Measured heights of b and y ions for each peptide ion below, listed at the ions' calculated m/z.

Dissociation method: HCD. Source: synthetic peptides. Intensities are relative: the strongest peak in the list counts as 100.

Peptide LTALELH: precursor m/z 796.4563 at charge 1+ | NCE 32
156.0768 | 100 (y1)
269.1608 | 83 (y2)
286.1761 | 27 (b3)
398.2034 | 24 (y3)
511.2875 | 26 (y4)
528.3028 | 30 (b5)

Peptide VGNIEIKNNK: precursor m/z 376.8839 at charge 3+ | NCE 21
157.0972 | 3 (b2)
308.6925 | 4 (y5++)
375.1987 | 2 (y3)
429.7558 | 4 (y7++)
486.7773 | 11 (y8++)
503.2936 | 2 (y4)
515.2880 | 100 (y9++)
616.3777 | 3 (y5)
745.4203 | 5 (y6)

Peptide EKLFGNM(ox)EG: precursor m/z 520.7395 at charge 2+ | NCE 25
205.0819 | 36 (y2)
258.1448 | 36 (b2)
352.1173 | 59 (y3)
371.2289 | 73 (b3)
418.7022 | 24 (b7++)
466.1602 | 17 (y4)
483.2235 | 24 (b8++)
518.2973 | 100 (b4)
523.1817 | 89 (y5)
575.3188 | 14 (b5)
670.2501 | 70 (y6)
689.3617 | 24 (b6)
783.3342 | 38 (y7)
836.3971 | 30 (b7)
911.4291 | 10 (y8)

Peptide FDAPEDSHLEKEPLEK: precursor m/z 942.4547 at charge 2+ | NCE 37
147.1128 | 22 (y1)
263.1026 | 90 (b2)
276.1554 | 42 (y2)
334.1397 | 16 (b3)
389.2395 | 16 (y3)
486.2922 | 100 (y4)
561.8113 | 8 (y9++)
615.3348 | 9 (y5)
662.8408 | 4 (y11++)
743.4298 | 13 (y6)
775.8885 | 14 (y13++)
872.4724 | 15 (y7)
899.3530 | 13 (b8)
985.5565 | 12 (y8)
1012.4371 | 6 (b9)
1122.6154 | 6 (y9)
1141.4796 | 8 (b10)
1209.6473 | 7 (y10)
1324.6743 | 6 (y11)

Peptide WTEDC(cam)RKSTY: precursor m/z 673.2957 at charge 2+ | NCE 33
182.0812 | 15 (y1)
283.1288 | 19 (y2)
288.1343 | 22 (b2)
407.6974 | 12 (y6++)
529.7322 | 19 (y8++)
532.2349 | 13 (b8++)
580.2560 | 74 (y9++)
582.7587 | 16 (b9++)
814.3876 | 58 (y6)
929.4146 | 46 (y7)
976.4305 | 15 (b7)
1058.4572 | 100 (y8)
1063.4625 | 10 (b8)
1159.5048 | 85 (y9)

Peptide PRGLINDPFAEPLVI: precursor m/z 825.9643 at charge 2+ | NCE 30
132.1019 | 2 (y1)
231.1703 | 30 (y2)
254.1611 | 4 (b2)
383.7140 | 3 (b7++)
424.2667 | 4 (b4)
432.2403 | 7 (b8++)
441.3072 | 45 (y4)
505.7745 | 13 (b9++)
537.3508 | 8 (b5)
541.2931 | 24 (b10++)
570.3497 | 2 (y5)
605.8144 | 49 (b11++)
651.3937 | 7 (b6)
654.3408 | 84 (b12++)
710.8828 | 34 (b13++)
760.4170 | 11 (b14++)
766.4206 | 65 (b7)
863.4734 | 4 (b8)
885.5081 | 4 (y8)
1010.5418 | 21 (b9)
1081.5789 | 22 (b10)
1210.6215 | 100 (b11)
1420.7583 | 14 (b13)
1519.8268 | 2 (b14)

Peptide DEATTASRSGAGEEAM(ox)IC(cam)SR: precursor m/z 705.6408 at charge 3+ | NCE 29
175.1190 | 6 (y1)
245.0768 | 100 (b2)
316.1139 | 43 (b3)
417.1616 | 13 (b4)
422.1816 | 20 (y3)
535.2657 | 30 (y4)
682.3011 | 14 (y5)
720.3219 | 8 (y13++)
753.3382 | 27 (y6)
763.8380 | 39 (y14++)
799.3565 | 56 (y15++)
849.8803 | 96 (y16++)
882.3808 | 12 (y7)
900.4042 | 99 (y17++)
935.9227 | 92 (y18++)
1011.4234 | 7 (y8)
1047.4701 | 12 (b11)
1104.4916 | 7 (b12)

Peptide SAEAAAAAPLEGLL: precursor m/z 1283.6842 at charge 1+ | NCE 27
359.1561 | 2 (b4)
430.1932 | 5 (b5)
431.2500 | 3 (y4)
501.2303 | 11 (b6)
572.2675 | 30 (b7)
641.3868 | 100 (y6)
643.3046 | 35 (b8)
712.4240 | 23 (y7)
740.3574 | 2 (b9)
783.4611 | 3 (y8)
853.4414 | 2 (b10)
854.4982 | 2 (y9)
982.4840 | 4 (b11)
1039.5055 | 3 (b12)
1152.5895 | 5 (b13)

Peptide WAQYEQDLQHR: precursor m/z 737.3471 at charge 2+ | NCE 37
175.1190 | 62 (y1)
258.1237 | 36 (b2)
312.1779 | 41 (y2)
386.1823 | 27 (b3)
398.7067 | 2 (y6++)
440.2365 | 31 (y3)
463.2279 | 1 (y7++)
544.7596 | 5 (y8++)
549.2456 | 3 (b4)
553.3205 | 100 (y4)
644.3074 | 2 (y10++)
668.3475 | 44 (y5)
796.4060 | 64 (y6)
925.4486 | 79 (y7)
1088.5120 | 90 (y8)
1216.5706 | 28 (y9)
1287.6077 | 28 (y10)

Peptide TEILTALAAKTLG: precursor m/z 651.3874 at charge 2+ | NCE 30
189.1234 | 35 (y2)
231.0975 | 14 (b2)
290.1711 | 14 (y3)
344.1816 | 20 (b3)
418.2660 | 49 (y4)
489.3031 | 65 (y5)
557.3293 | 9 (b11++)
558.3134 | 20 (b5)
560.3402 | 83 (y6)
629.3505 | 35 (b6)
673.4243 | 70 (y7)
742.4345 | 11 (b7)
744.4614 | 100 (y8)
813.4716 | 11 (b8)
884.5088 | 13 (b9)
1012.6037 | 4 (b10)
1113.6514 | 43 (b11)

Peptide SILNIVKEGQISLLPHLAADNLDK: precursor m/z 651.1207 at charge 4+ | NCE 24
147.1128 | 1 (y1)
201.1234 | 39 (b2)
314.2074 | 12 (b3)
428.2504 | 7 (b4)
489.2667 | 3 (y4)
498.7591 | 1 (y9++)
507.2875 | 4 (y14+++)
541.3344 | 7 (b5)
541.8138 | 5 (b10++)
547.2855 | 18 (y10++)
598.3559 | 4 (b11++)
603.8275 | 5 (y11++)
640.4028 | 1 (b6)
641.8719 | 1 (b12++)
654.6934 | 11 (y18+++)
660.3695 | 7 (y12++)
687.7161 | 46 (y19+++)
703.8856 | 30 (y13++)
725.4108 | 24 (y20+++)
746.3679 | 4 (y7)
760.4276 | 13 (y14++)
763.4252 | 63 (y21+++)
801.1198 | 100 (y22+++)
824.4568 | 3 (y15++)
852.9676 | 3 (y16++)
859.4520 | 1 (y8)
917.4889 | 4 (y17++)
981.5364 | 3 (y18++)
1031.0706 | 1 (y19++)
1082.6205 | 5 (b10)
1093.5636 | 7 (y10)

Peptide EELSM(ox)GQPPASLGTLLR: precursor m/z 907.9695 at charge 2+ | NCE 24
175.1190 | 3 (y1)
259.0925 | 3 (b2)
288.2030 | 2 (y2)
372.1765 | 2 (b3)
401.2871 | 2 (y3)
459.2086 | 1 (b4)
512.8111 | 6 (y10++)
559.3562 | 6 (y5)
606.2440 | 3 (b5)
663.2654 | 3 (b6)
672.4403 | 2 (y6)
678.8688 | 1 (y13++)
722.3848 | 3 (y14++)
759.4723 | 5 (y7)
778.9269 | 3 (y15++)
791.3240 | 20 (b7)
927.5622 | 6 (y9)
1024.6150 | 100 (y10)
1152.6736 | 2 (y11)
1209.6949 | 7 (y12)
1313.6042 | 3 (b13)
1356.7303 | 2 (y13)
1443.7625 | 1 (y14)

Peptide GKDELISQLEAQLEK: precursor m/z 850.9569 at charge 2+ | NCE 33
147.1128 | 13 (y1)
186.1237 | 32 (b2)
276.1554 | 16 (y2)
301.1506 | 24 (b3)
389.2395 | 19 (y3)
430.1932 | 20 (b4)
517.2980 | 15 (y4)
543.2773 | 36 (b5)
588.3351 | 30 (y5)
656.3614 | 31 (b6)
717.3777 | 21 (y6)
743.3934 | 11 (b7)
822.4462 | 2 (y14++)
830.4618 | 21 (y7)
871.4520 | 5 (b8)
958.5204 | 15 (y8)
984.5360 | 5 (b9)
1045.5524 | 100 (y9)
1113.5786 | 4 (b10)
1158.6365 | 50 (y10)
1184.6157 | 5 (b11)
1271.7206 | 17 (y11)
1312.6743 | 5 (b12)
1400.7632 | 9 (y12)
1425.7584 | 3 (b13)
1515.7900 | 14 (y13)
1554.8010 | 2 (b14)